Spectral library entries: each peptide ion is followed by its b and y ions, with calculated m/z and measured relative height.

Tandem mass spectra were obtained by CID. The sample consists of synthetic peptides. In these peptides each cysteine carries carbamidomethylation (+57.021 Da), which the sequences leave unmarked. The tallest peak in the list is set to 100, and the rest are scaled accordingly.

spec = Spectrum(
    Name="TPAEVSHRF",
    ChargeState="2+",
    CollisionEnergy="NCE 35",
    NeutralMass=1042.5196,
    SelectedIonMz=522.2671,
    mz=[166.09, 199.11, 270.14, 322.19, 323.18, 387.70, 399.19, 423.22, 439.73, 459.25, 471.74, 498.26, 546.28, 585.29, 645.35, 722.35, 774.39, 845.43, 878.45, 942.48],
    rel=[22.6, 12.9, 13.4, 27.4, 4.4, 9.3, 44.3, 86.0, 100.0, 29.1, 75.5, 47.0, 72.3, 4.8, 75.5, 2.6, 37.5, 46.9, 4.6, 3.4],
    annotation=["y1", "b2", "b3", "y2", "y5(2+)", "y6(2+)", "b4", "y7(2+)", "b8(2+)", "y3", "y8(2+)", "b5", "y4", "b6", "y5", "b7", "y6", "y7", "b8", "y8"]
)

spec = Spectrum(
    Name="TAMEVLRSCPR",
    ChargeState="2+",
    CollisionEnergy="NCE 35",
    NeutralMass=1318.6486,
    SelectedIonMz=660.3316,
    mz=[272.17, 304.13, 338.17, 401.22, 432.20, 433.18, 444.25, 444.73, 508.77, 519.23, 524.75, 532.24, 573.28, 574.29, 609.81, 645.33, 675.34, 788.42, 801.43, 887.49, 888.46, 1016.53, 1048.49, 1145.54, 1147.57],
    rel=[25.6, 10.2, 3.0, 3.4, 20.7, 25.7, 100.0, 100.0, 11.9, 93.2, 5.5, 20.2, 3.5, 21.6, 13.9, 24.3, 4.8, 8.1, 41.5, 4.1, 15.2, 3.7, 57.6, 13.7, 2.4],
    annotation=["y2", "b3", "y5(2+)", "b7(2+)", "y3", "b4", "y7(2+)", "b8(2+)", "y8(2+)", "y4", "b9(2+)", "b5", "b10(2+)", "y9(2+)", "y10(2+)", "b6", "y5", "y6", "b7", "y7", "b8", "y8", "b9", "b10", "y9"]
)

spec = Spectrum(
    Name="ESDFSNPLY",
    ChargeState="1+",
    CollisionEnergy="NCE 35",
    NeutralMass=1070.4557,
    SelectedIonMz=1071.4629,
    mz=[332.11, 392.22, 479.18, 506.26, 566.21, 593.29, 680.25, 740.36, 777.30, 855.39, 890.39, 942.42],
    rel=[2.3, 38.9, 5.1, 21.9, 2.1, 7.8, 69.5, 8.1, 9.4, 43.9, 100.0, 0.7],
    annotation=["b3", "y3", "b4", "y4", "b5", "y5", "b6", "y6", "b7", "y7", "b8", "y8"]
)

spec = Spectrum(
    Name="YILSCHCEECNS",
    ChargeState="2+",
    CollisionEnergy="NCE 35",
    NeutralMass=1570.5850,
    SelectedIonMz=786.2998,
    mz=[220.09, 277.15, 380.12, 387.68, 390.24, 467.70, 468.15, 477.27, 509.17, 532.22, 548.17, 591.68, 596.74, 637.30, 638.21, 648.23, 676.76, 704.77, 733.78, 774.36, 798.24, 934.39, 935.30, 1063.43, 1095.33, 1182.36, 1192.48, 1295.44, 1352.51],
    rel=[0.2, 12.1, 13.0, 0.3, 8.2, 0.4, 2.1, 2.4, 5.6, 0.4, 0.9, 1.6, 4.2, 2.3, 2.5, 39.9, 30.5, 3.9, 100.0, 6.5, 2.7, 5.1, 7.9, 34.1, 9.3, 44.2, 61.2, 20.2, 36.3],
    annotation=["y2", "b2", "y3", "b6(2+)", "b3", "b7(2+)", "y7(2+)", "b4", "y4", "b8(2+)", "y8(2+)", "y9(2+)", "b9(2+)", "b5", "y5", "y10(2+)", "b10(2+)", "y11(2+)", "b11(2+)", "b6", "y6", "b7", "y7", "b8", "y8", "y9", "b9", "y10", "b10"]
)

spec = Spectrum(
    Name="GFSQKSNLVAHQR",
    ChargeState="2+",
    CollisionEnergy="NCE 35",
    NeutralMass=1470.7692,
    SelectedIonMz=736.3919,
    mz=[292.13, 303.18, 318.16, 362.22, 420.19, 440.24, 462.75, 481.26, 511.27, 526.80, 548.28, 585.31, 590.83, 610.34, 634.35, 635.31, 649.34, 723.43, 749.36, 837.47, 862.44, 924.50, 961.51, 1032.55, 1052.60, 1169.61, 1180.65, 1267.69, 1297.66],
    rel=[5.6, 24.1, 0.8, 1.4, 4.4, 35.7, 2.6, 0.6, 84.5, 6.2, 9.1, 1.6, 7.3, 38.6, 32.2, 31.7, 3.8, 17.5, 5.5, 26.7, 15.8, 100.0, 25.6, 10.5, 30.6, 24.0, 1.2, 2.5, 8.1],
    annotation=["b3", "y2", "b6(2+)", "y6(2+)", "b4", "y3", "y8(2+)", "b9(2+)", "y4", "y9(2+)", "b5", "b11(2+)", "y10(2+)", "y5", "y11(2+)", "b6", "b12(2+)", "y6", "b7", "y7", "b8", "y8", "b9", "b10", "y9", "b11", "y10", "y11", "b12"]
)

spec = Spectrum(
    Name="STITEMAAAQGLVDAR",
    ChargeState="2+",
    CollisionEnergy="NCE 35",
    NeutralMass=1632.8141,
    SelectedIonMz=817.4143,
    mz=[246.16, 361.18, 403.22, 415.23, 460.25, 486.27, 532.26, 573.34, 616.31, 630.36, 663.30, 666.83, 723.37, 734.34, 758.42, 773.90, 805.38, 829.45, 876.41, 900.49, 971.53, 1004.47, 1061.49, 1102.57, 1174.58, 1231.61, 1273.65, 1332.66, 1388.67, 1445.74, 1459.71, 1546.79],
    rel=[10.9, 35.5, 2.2, 0.8, 37.0, 1.5, 3.3, 17.2, 0.3, 100.0, 4.5, 3.7, 3.0, 16.0, 64.9, 1.3, 18.7, 61.7, 35.4, 45.3, 27.2, 42.6, 15.6, 16.7, 39.1, 3.8, 55.1, 2.7, 12.7, 0.1, 9.8, 0.1],
    annotation=["y2", "y3", "b4", "y8(2+)", "y4", "y10(2+)", "b5", "y5", "y12(2+)", "y6", "b6", "y13(2+)", "y14(2+)", "b7", "y7", "y15(2+)", "b8", "y8", "b9", "y9", "y10", "b10", "b11", "y11", "b12", "y12", "b13", "y13", "b14", "y14", "b15", "y15"]
)

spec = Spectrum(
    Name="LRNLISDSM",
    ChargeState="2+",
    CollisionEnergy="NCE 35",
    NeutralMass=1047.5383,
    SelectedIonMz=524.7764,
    mz=[150.06, 237.09, 249.16, 270.19, 305.71, 349.22, 352.12, 384.24, 406.73, 439.15, 450.25, 468.23, 497.32, 552.23, 610.40, 665.32, 697.44, 779.36, 812.46, 899.49, 935.46],
    rel=[3.1, 19.6, 0.2, 3.4, 0.2, 0.9, 4.5, 1.6, 3.3, 36.5, 28.4, 0.8, 16.5, 8.6, 100.0, 1.5, 15.1, 3.5, 24.0, 22.4, 0.3],
    annotation=["y1", "y2", "b4(2+)", "b2", "b5(2+)", "b6(2+)", "y3", "b3", "b7(2+)", "y4", "b8(2+)", "y8(2+)", "b4", "y5", "b5", "y6", "b6", "y7", "b7", "b8", "y8"]
)

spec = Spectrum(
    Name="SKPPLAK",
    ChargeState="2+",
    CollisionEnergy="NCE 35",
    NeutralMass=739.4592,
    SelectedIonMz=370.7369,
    mz=[147.11, 216.13, 218.15, 262.17, 263.17, 313.19, 327.22, 331.23, 410.24, 428.29, 523.32, 525.34, 594.36, 653.43],
    rel=[1.0, 25.9, 0.4, 0.1, 1.5, 0.3, 0.6, 0.2, 0.1, 1.4, 0.5, 100.0, 1.3, 0.1],
    annotation=["y1", "b2", "y2", "b5(2+)", "y5(2+)", "b3", "y6(2+)", "y3", "b4", "y4", "b5", "y5", "b6", "y6"]
)

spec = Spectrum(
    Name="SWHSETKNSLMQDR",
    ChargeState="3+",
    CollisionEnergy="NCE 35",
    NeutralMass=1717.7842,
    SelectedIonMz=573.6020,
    mz=[175.12, 206.09, 209.61, 274.12, 275.13, 290.15, 314.13, 364.65, 375.18, 411.18, 418.20, 428.70, 432.21, 485.72, 496.25, 498.21, 529.24, 546.78, 549.24, 585.78, 611.30, 627.25, 651.30, 654.81, 662.33, 715.33, 723.34, 728.30, 749.36, 772.84, 816.38, 856.39, 863.40, 970.44, 991.50, 1057.47, 1092.55, 1170.55, 1221.59, 1301.59],
    rel=[6.3, 0.4, 0.4, 9.1, 5.8, 2.0, 1.4, 1.7, 5.5, 20.6, 15.7, 4.5, 3.1, 9.3, 8.0, 5.6, 26.7, 41.0, 49.8, 10.6, 10.4, 12.4, 10.6, 92.3, 21.4, 14.6, 100.0, 12.4, 16.4, 14.9, 3.7, 10.7, 18.2, 1.0, 0.6, 0.3, 1.6, 1.1, 0.2, 0.5],
    annotation=["y1", "b3(2+)", "y3(2+)", "b2", "y4(2+)", "y2", "b5(2+)", "b6(2+)", "y6(2+)", "b3", "y3", "b7(2+)", "y7(2+)", "b8(2+)", "y8(2+)", "b4", "b9(2+)", "y9(2+)", "y4", "b10(2+)", "y10(2+)", "b5", "b11(2+)", "y11(2+)", "y5", "b12(2+)", "y12(2+)", "b6", "y6", "b13(2+)", "y13(2+)", "b7", "y7", "b8", "y8", "b9", "y9", "b10", "y10", "b11"]
)

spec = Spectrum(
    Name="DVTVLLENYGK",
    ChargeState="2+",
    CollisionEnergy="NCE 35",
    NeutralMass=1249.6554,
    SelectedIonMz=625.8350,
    mz=[204.13, 215.10, 316.15, 362.19, 367.20, 415.22, 418.73, 468.26, 481.24, 518.79, 528.30, 568.32, 610.28, 641.39, 723.37, 770.43, 836.45, 884.47, 935.52, 1036.57, 1047.54, 1104.56, 1135.64],
    rel=[5.9, 16.2, 1.1, 0.7, 10.1, 14.6, 1.1, 0.8, 34.1, 42.6, 33.8, 4.3, 84.6, 33.1, 100.0, 26.0, 39.3, 8.4, 0.7, 33.1, 16.1, 6.2, 0.3],
    annotation=["y2", "b2", "b3", "y6(2+)", "y3", "b4", "y7(2+)", "y8(2+)", "y4", "y9(2+)", "b5", "y10(2+)", "y5", "b6", "y6", "b7", "y7", "b8", "y8", "y9", "b9", "b10", "y10"]
)

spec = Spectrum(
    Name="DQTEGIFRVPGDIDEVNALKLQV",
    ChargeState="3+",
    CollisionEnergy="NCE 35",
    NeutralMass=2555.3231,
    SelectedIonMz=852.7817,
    mz=[244.09, 244.17, 246.14, 336.23, 345.14, 359.23, 393.25, 442.78, 474.18, 474.23, 487.32, 507.30, 523.77, 531.20, 572.29, 600.41, 621.36, 644.29, 658.32, 671.45, 678.87, 707.38, 714.86, 755.91, 772.37, 785.49, 791.36, 805.44, 836.89, 883.49, 884.56, 886.43, 943.45, 947.46, 957.03, 978.97, 1013.57, 1013.60, 1035.51, 1042.08, 1046.53, 1099.56, 1106.60, 1128.63, 1143.58, 1156.10, 1157.13, 1200.60, 1220.13, 1221.16, 1241.71, 1315.63, 1356.74, 1413.76, 1428.71, 1510.81, 1543.74, 1609.88, 1672.78, 1771.85],
    rel=[1.6, 1.6, 1.6, 0.5, 1.8, 7.8, 0.5, 1.7, 4.2, 4.2, 20.3, 1.0, 6.4, 1.2, 3.5, 17.0, 1.7, 6.0, 5.8, 12.8, 3.7, 6.8, 21.7, 56.8, 12.3, 37.9, 7.2, 14.0, 15.8, 11.3, 13.0, 44.2, 17.2, 11.5, 23.8, 52.2, 10.5, 10.5, 100.0, 19.4, 44.2, 60.2, 12.2, 8.5, 1.9, 83.0, 61.8, 0.9, 28.7, 16.6, 2.8, 3.4, 0.6, 1.0, 1.9, 2.0, 0.5, 0.4, 0.1, 0.8],
    annotation=["b2", "y4(2+)", "y2", "y6(2+)", "b3", "y3", "y7(2+)", "y8(2+)", "b4", "b8(2+)", "y4", "y9(2+)", "b9(2+)", "b5", "b10(2+)", "y5", "y11(2+)", "b6", "b12(2+)", "y6", "y12(2+)", "y13(2+)", "b13(2+)", "y14(2+)", "b14(2+)", "y7", "b7", "y15(2+)", "b15(2+)", "y16(2+)", "y8", "b16(2+)", "b17(2+)", "b8", "y17(2+)", "b18(2+)", "y18(2+)", "y9", "b19(2+)", "y19(2+)", "b9", "b20(2+)", "y20(2+)", "y10", "b10", "b21(2+)", "y21(2+)", "b11", "b22(2+)", "y22(2+)", "y11", "b12", "y12", "y13", "b13", "y14", "b14", "y15", "b15", "b16"]
)

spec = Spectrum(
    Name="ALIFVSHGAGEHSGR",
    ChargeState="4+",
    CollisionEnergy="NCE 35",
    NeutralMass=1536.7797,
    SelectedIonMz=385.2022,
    mz=[175.12, 185.13, 228.62, 293.14, 298.21, 303.14, 319.17, 321.65, 332.15, 357.17, 365.18, 384.72, 385.68, 407.21, 414.20, 436.22, 448.75, 451.89, 454.21, 455.23, 456.23, 489.59, 497.73, 544.35, 547.26, 585.27, 610.31, 620.79, 631.38, 642.30, 677.34, 682.34, 713.33, 770.35],
    rel=[0.5, 6.7, 0.1, 0.1, 1.7, 0.2, 0.1, 0.2, 0.8, 0.2, 2.6, 0.1, 0.1, 0.1, 24.4, 0.1, 0.1, 100.0, 0.4, 0.1, 0.1, 2.0, 1.2, 0.1, 2.7, 0.1, 0.1, 0.5, 0.1, 0.1, 0.1, 0.1, 0.1, 0.1],
    annotation=["y1", "b2", "y4(2+)", "y5(2+)", "b3", "y9(3+)", "y3", "y6(2+)", "y10(3+)", "y7(2+)", "y11(3+)", "b7(2+)", "y8(2+)", "b12(3+)", "y12(3+)", "b13(3+)", "b9(2+)", "y13(3+)", "y9(2+)", "b14(3+)", "y4", "y14(3+)", "y10(2+)", "b5", "y11(2+)", "y5", "b12(2+)", "y12(2+)", "b6", "y6", "y13(2+)", "b14(2+)", "y7", "y8"]
)